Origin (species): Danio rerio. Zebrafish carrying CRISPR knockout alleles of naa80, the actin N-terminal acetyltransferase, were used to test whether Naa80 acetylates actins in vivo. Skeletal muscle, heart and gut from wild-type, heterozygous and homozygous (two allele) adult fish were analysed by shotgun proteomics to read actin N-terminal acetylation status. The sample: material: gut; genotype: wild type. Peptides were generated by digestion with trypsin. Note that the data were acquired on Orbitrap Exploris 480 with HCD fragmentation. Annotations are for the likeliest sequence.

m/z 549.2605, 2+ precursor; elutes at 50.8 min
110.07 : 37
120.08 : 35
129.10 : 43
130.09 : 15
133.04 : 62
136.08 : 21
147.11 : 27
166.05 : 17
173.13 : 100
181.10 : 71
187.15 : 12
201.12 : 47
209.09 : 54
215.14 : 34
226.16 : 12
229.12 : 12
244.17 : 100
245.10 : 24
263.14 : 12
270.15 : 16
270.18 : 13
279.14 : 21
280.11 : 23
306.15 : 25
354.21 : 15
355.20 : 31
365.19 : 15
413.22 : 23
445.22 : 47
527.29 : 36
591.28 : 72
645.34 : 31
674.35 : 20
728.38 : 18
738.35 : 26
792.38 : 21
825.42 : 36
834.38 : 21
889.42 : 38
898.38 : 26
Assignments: 129.10 y1-H2O | 130.09 y1-NH3 | 133.04 imm C(cam) | 147.11 y1 | 181.10 a2 | 209.09 b2 | 226.16 y2-H2O | 244.17 y2 | 306.15 b3 | 354.21 y3-H2O | 355.20 y3-NH3 | 413.22 y7-CH4SO^2+ | 445.22 y7^2+ | 645.34 y5 | 728.38 y6-CH4SO | 792.38 y6 | 825.42 y7-CH4SO | 889.42 y7
Suggested sequence: [Gln->pyro-Glu]-QPPM[Oxidation]C[Carbamidomethyl]LQPK
Chance of being right: 99%
Lower-ranked matches: n/a
Mods: cyclisation to pyroglutamate on the N-terminus, oxidation on M4 and carbamidomethylation on C5
Formula: C47H76N12O14S2
Precursor mass error: +1.7 ppm
Share of listed intensity explained: 51%
Bond coverage: 5 of 8
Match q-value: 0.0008
Source protein: Uncharacterized protein ces2b (ces2b, A0A8M9PZ17)
Precursor neutral mass: 1096.506 Da
Order not shown by the fragments: Q1-P2, C5-Q7